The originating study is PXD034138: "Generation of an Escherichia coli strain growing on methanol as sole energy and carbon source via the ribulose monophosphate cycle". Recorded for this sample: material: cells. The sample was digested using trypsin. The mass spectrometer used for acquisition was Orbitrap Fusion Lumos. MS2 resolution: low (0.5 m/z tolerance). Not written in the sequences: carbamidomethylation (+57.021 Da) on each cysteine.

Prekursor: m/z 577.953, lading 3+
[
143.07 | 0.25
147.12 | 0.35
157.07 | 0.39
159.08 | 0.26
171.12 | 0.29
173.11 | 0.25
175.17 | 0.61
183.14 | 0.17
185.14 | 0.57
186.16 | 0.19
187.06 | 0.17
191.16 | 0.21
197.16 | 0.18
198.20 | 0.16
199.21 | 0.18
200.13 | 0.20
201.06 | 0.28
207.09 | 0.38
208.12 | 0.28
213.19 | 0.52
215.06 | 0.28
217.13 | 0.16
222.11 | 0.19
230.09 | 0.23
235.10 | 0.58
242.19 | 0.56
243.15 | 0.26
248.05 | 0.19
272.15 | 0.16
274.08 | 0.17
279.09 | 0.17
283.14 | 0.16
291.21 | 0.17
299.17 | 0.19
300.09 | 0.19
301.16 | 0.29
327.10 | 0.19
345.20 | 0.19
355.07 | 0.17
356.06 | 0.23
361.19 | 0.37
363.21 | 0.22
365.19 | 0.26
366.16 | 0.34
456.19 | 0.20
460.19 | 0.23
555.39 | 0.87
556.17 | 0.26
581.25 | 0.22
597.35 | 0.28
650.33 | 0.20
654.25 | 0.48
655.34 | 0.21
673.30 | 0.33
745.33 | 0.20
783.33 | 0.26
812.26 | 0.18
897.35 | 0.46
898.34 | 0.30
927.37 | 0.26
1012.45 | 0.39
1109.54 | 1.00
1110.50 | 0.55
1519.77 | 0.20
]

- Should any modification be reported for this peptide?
  Modifications to report: none.

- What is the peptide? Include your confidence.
  IQYAFPDNEGHVSVR [99%]

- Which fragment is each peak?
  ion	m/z
y1-H2O	157.07
y1	175.17
b2	242.19
y2	274.08
y5^2	299.17
y3	361.19
y4	460.19
y10^2	555.39
y5	597.35
y6	654.25
y6 isotope	655.34
y7	783.33
y8	897.35
y8 isotope	898.34
y9	1012.45
y10	1109.54
y10 isotope	1110.50